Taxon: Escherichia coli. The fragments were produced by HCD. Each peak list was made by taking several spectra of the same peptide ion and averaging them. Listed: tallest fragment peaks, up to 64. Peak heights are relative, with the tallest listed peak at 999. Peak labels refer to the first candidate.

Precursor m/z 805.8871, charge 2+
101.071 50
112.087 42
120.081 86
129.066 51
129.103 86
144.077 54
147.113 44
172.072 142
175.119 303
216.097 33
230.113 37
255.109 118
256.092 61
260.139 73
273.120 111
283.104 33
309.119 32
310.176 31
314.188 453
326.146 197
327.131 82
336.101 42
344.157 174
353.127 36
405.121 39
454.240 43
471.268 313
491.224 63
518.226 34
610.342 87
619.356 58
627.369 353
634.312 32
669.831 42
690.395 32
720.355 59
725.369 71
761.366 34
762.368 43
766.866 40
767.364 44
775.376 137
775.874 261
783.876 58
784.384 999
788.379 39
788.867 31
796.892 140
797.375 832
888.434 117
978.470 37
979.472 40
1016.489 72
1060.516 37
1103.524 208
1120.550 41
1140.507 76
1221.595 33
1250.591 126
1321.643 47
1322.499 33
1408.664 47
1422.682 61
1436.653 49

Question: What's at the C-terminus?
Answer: It is arginine (R).

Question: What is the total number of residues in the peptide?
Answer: 13 residues.

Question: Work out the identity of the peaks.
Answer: 175.119 (y1 +R); 471.268 (y4 +PQA); 627.369 (y5 +R); 1120.550 (y9); 634.312 (y10++ +F); 669.831 (y11++ +A); 720.355 (y12++ +T); 172.072 (b1 +[+43.0058]-Q); 273.120 (b2 +T); 344.157 (b3 +A); 491.224 (b4 +F); 1140.507 (b9); 1436.653 (b12 +PQA); 454.240 (y4-NH3); 610.342 (y5-NH3); 725.369 (y6-NH3); 888.434 (y7-NH3); 1016.489 (y8-NH3); 1103.524 (y9-NH3); 1250.591 (y10-NH3); 1422.682 (y12-NH3); 255.109 (b2-H2O); 256.092 (b2-NH3); 326.146 (b3-H2O); 327.131 (b3-NH3); 144.077 (a1); 1408.664 (a12); 797.375 (precursor-NH3++); 216.097 (SQ internal); 101.071 (Imm-Q); 112.087 (Imm-R-NH3); 120.081 (Imm-F)

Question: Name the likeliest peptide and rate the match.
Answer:
1) [+43.0058]-QTAFSQYDRPQAR (confidence 0.99)

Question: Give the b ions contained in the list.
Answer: b1, b2, b3, b4, b9 and b12.